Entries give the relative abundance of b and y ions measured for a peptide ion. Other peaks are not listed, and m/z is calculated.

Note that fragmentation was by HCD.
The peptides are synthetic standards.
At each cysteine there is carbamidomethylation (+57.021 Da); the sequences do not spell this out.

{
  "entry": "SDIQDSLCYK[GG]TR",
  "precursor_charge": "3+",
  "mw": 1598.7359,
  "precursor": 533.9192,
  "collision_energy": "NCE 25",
  "mz_values": [175.119,203.066,259.656,276.167,316.150,341.188,421.203,444.209,477.745,518.305,521.261,559.236,578.774,642.804,646.268,681.368,699.346,756.859,759.352,841.398,919.383,954.483,1041.515,1156.542,1284.600],
  "intensity_values": [900,5801,300,3601,2300,1500,4500,1899,1600,5298,1500,900,5698,9302,1899,9702,10000,1801,900,7998,300,1300,1400,2300,100],
  "annotation": ["y_1+","b_2+","y_3++","y_2+","b_3+","y_4++","y_5++","b_4+","y_6++","y_3+","y_7++","b_5+","y_8++","y_9++","b_6+","y_4+","y_10++","y_11++","b_7+","y_5+","b_8+","y_6+","y_7+","y_8+","y_9+"]
}

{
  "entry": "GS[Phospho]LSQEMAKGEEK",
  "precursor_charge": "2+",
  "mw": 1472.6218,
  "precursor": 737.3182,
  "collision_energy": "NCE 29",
  "mz_values": [147.113,276.155,462.219,525.250,568.766,590.314,625.308,661.352,792.392,921.435,1049.493,1136.525],
  "intensity_values": [4399,6401,7700,1899,10000,3999,3799,5498,8701,8198,4500,7998],
  "annotation": ["y_1+","y_2+","y_4+","y_9++","y_10++","y_5+","y_11++","y_6+","y_7+","y_8+","y_9+","y_10+"]
}

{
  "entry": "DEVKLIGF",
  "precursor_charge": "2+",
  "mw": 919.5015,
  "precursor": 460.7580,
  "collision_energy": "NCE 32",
  "mz_values": [166.086,223.108,245.077,336.192,344.145,449.276,472.240,577.371,585.324,676.439,698.408,755.430],
  "intensity_values": [10000,6899,7100,800,1600,500,900,3401,3799,3601,1000,700],
  "annotation": ["y_1+","y_2+","b_2+","y_3+","b_3+","y_4+","b_4+","y_5+","b_5+","y_6+","b_6+","b_7+"]
}

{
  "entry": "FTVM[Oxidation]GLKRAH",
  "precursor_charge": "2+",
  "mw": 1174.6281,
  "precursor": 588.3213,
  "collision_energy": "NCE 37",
  "mz_values": [156.077,227.114,249.123,341.211,414.729,464.263,511.310,514.787,681.415,828.451,927.519],
  "intensity_values": [10000,800,1600,300,900,700,1000,400,3301,900,500],
  "annotation": ["y_1+","y_2+","b_2+","y_6++","y_7++","y_8++","y_4+","y_9++","y_6+","y_7+","y_8+"]
}

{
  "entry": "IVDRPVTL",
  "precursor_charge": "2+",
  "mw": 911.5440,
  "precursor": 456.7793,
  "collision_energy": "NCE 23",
  "mz_values": [132.102,213.160,233.150,328.187,340.708,391.232,429.271,484.288,585.372,680.409,700.399,781.457,799.467],
  "intensity_values": [1300,2700,1899,100,300,1300,200,400,400,2800,10000,2400,3701],
  "annotation": ["y_1+","b_2+","y_2+","b_3+","b_6++","b_7++","y_4+","b_4+","y_5+","b_6+","y_6+","b_7+","y_7+"]
}

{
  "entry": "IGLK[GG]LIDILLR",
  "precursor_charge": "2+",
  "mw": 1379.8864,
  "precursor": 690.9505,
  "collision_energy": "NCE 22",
  "mz_values": [175.119,284.197,288.203,401.287,514.371,526.335,549.356,605.898,629.398,634.408,639.419,742.482,752.503,855.566,867.530,980.614,1093.698,1097.704,1206.782],
  "intensity_values": [2300,800,3201,3000,3301,7700,5601,5601,4800,6602,5298,6899,4900,10000,3301,2800,3401,1899,2700],
  "annotation": ["y_1+","b_3+","y_2+","y_3+","y_4+","b_4+","y_8++","y_9++","y_5+","y_10++","b_5+","y_6+","b_6+","y_7+","b_7+","b_8+","b_9+","y_8+","b_10+"]
}

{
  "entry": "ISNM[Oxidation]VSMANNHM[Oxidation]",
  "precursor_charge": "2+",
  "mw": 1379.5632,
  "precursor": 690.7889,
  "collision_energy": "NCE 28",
  "mz_values": [166.053,201.123,303.112,315.166,417.155,462.202,531.198,533.709,561.270,590.731,602.235,634.247,733.276,779.343,820.308,919.376,1066.411,1180.454,1267.486],
  "intensity_values": [2300,800,900,1600,600,2400,1801,800,1200,2300,3101,1600,2300,200,10000,3601,1200,500,700],
  "annotation": ["y_1+","b_2+","y_2+","b_3+","y_3+","b_4+","y_4+","y_9++","b_5+","y_10++","y_5+","y_11++","y_6+","b_7+","y_7+","y_8+","y_9+","y_10+","y_11+"]
}

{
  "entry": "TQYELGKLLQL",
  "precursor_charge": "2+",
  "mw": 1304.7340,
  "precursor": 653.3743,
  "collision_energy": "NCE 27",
  "mz_values": [132.102,230.114,260.160,373.245,393.177,467.256,486.329,522.219,523.798,538.821,587.827,602.850,614.424,635.304,671.445,692.325,784.529,820.420,913.572,933.504,1046.588,1076.635,1174.647],
  "intensity_values": [300,10000,1700,400,1600,200,200,1600,300,200,700,100,400,800,3101,300,2200,300,1801,1100,1899,5898,200],
  "annotation": ["y_1+","b_2+","y_2+","y_3+","b_3+","b_8++","y_4+","b_4+","b_9++","y_9++","b_10++","y_10++","y_5+","b_5+","y_6+","b_6+","y_7+","b_7+","y_8+","b_8+","b_9+","y_9+","b_10+"]
}

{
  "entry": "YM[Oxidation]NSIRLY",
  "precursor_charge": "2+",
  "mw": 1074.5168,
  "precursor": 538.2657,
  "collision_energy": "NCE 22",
  "mz_values": [182.081,295.165,311.106,391.187,425.149,447.729,451.266,456.734,512.181,564.350,625.265,651.382,765.425,781.366,894.450,912.461],
  "intensity_values": [900,800,4399,1000,800,3301,1899,1300,700,1100,300,1400,10000,1200,1000,1200],
  "annotation": ["y_1+","y_2+","b_2+","b_6++","b_3+","b_7++","y_3+","y_7++","b_4+","y_4+","b_5+","y_5+","y_6+","b_6+","b_7+","y_7+"]
}

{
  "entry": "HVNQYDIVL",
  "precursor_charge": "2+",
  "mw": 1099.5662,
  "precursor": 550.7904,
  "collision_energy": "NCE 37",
  "mz_values": [132.102,231.170,237.135,240.122,351.178,479.236,642.299,757.326,870.410],
  "intensity_values": [2000,1300,3101,300,600,3201,1200,10000,1500],
  "annotation": ["y_1+","y_2+","b_2+","b_4++","b_3+","b_4+","b_5+","b_6+","b_7+"]
}

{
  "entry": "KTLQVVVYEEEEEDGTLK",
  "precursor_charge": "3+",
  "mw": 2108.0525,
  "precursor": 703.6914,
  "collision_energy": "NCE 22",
  "mz_values": [147.113,260.197,335.218,384.753,396.193,418.266,460.714,466.284,471.293,525.235,530.805,533.293,570.361,589.757,595.327,659.848,662.336,669.429,671.288,724.369,768.498,791.378,920.421,931.561,1049.463,1060.604,1178.506,1189.646,1318.689,1341.569,1440.638],
  "intensity_values": [1605,617,1482,1235,247,1605,370,1111,864,1111,1975,2222,3210,864,1729,494,3828,4814,2222,741,10000,6914,5928,4197,5557,3086,3579,1729,370,1975,494],
  "annotation": ["y_1+","y_2+","b_6++","b_7++","y_7++","y_4+","y_8++","b_8++","b_4+","y_9++","b_9++","y_5+","b_5+","y_10++","b_10++","b_11++","y_6+","b_6+","y_11++","b_12++","b_7+","y_7+","y_8+","b_8+","y_9+","b_9+","y_10+","b_10+","b_11+","y_11+","y_12+"]
}

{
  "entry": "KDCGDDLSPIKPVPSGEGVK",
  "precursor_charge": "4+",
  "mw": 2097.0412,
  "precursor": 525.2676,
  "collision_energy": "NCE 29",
  "mz_values": [147.113,231.094,244.129,303.203,337.179,346.121,403.240,404.160,432.245,435.240,446.179,489.267,499.287,555.830,576.208,576.299,604.356,615.295,647.872,657.323,663.822,673.352,691.235,713.356,772.420,804.319,869.473,891.351,997.568,1101.488],
  "intensity_values": [1600,100,300,700,3701,600,2200,200,400,300,2200,1300,3000,400,1000,2100,8901,200,4600,200,700,5098,10000,900,300,5898,7700,1200,1000,600],
  "annotation": ["y_1+","b_4++","b_2+","y_3+","y_7++","b_6++","y_12+++","b_3+","y_4+","y_9++","b_8++","y_5+","y_10++","y_11++","b_5+","y_6+","y_12++","b_11++","y_13++","y_19+++","b_12++","y_7+","b_6+","b_13++","y_8+","b_7+","y_9+","b_8+","y_10+","b_10+"]
}

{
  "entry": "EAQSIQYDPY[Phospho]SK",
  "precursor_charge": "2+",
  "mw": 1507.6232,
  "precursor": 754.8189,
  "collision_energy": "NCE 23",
  "mz_values": [147.113,201.087,234.145,329.146,416.178,529.262,574.227,654.779,657.320,689.254,820.384,852.318,935.411,980.376,1093.460,1180.492],
  "intensity_values": [200,300,800,1801,1100,1801,10000,2300,1000,5000,400,5801,1600,2600,2400,4600],
  "annotation": ["y_1+","b_2+","y_2+","b_3+","b_4+","b_5+","y_4+","y_10++","b_6+","y_5+","b_7+","y_6+","b_8+","y_7+","y_8+","y_9+"]
}

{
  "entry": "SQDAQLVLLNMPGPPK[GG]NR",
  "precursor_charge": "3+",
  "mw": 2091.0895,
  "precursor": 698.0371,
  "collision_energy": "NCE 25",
  "mz_values": [175.119,216.098,289.162,331.125,363.206,391.717,402.162,440.243,505.764,530.221,562.785,619.327,628.353,643.305,675.869,725.405,742.373,781.945,782.427,845.975,855.457,879.480,881.493,939.007,968.541,1010.520,1082.584,1124.563,1213.625,1237.647,1350.731],
  "intensity_values": [200,1801,200,1100,800,100,600,5000,600,400,200,500,300,800,900,1801,1000,700,1400,500,1000,10000,1100,1200,500,800,600,1100,400,400,300],
  "annotation": ["y_1+","b_2+","y_2+","b_3+","y_5++","y_6++","b_4+","y_7++","y_8++","b_5+","y_9++","y_10++","y_4+","b_6+","y_11++","y_5+","b_7+","y_13++","y_6+","y_14++","b_8+","y_7+","y_15++","y_16++","b_9+","y_8+","b_10+","y_9+","b_11+","y_10+","y_11+"]
}